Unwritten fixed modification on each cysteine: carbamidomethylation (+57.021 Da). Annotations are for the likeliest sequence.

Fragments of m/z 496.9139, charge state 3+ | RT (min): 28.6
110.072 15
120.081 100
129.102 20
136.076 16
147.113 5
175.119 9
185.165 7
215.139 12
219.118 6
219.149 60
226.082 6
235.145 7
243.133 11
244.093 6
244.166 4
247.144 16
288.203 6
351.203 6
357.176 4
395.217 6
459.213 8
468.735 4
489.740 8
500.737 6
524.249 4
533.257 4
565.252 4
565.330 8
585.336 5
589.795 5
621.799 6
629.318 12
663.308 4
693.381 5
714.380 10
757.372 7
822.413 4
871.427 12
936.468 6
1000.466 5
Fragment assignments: 175.119 y1 +R; 459.213 y3 +HM(ox); 629.318 y5 +GL; 757.372 y6 +Q; 1000.466 y8 +NE; 500.737 y8++; 565.252 y9++ +E; 621.799 y10++ +I; 247.144 b2 +FV; 395.217 y3-CH4SO; 693.381 y6-CH4SO; 936.468 y8-CH4SO; 468.735 y8-CH4SO++; 533.257 y9-CH4SO++; 589.795 y10-CH4SO++; 219.149 a2; 215.139 internal-IE-CO; 226.082 internal-EN-H2O; 243.133 internal-IE; 244.093 internal-EN; 357.176 internal-IEN; 110.072 Imm-H; 120.081 Imm-F
First choice: FVIENEQGLHM(ox)R
Confidence: fairly high
Other candidates: FVIENEQGLH(ox)MR [very low]
Mods: oxidation on M11
Molecular formula: C64H101N19O20S
Calculated mass: 1487.7191 Da
Share of listed intensity explained: 70%
Observed mass: 1487.720 Da

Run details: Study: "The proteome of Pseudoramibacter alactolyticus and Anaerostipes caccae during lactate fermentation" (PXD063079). Species in the dataset: Anaerostipes caccae and Pseudoramibacter alactolyticus. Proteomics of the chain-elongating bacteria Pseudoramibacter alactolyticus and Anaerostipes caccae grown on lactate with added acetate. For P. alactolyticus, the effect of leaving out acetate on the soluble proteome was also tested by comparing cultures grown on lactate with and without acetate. Conditions of this sample: material: cells; time: mid-exponential phase. The enzyme used for digestion was trypsin. The peptide ions were fragmented by HCD; the mass spectrometer was Q Exactive.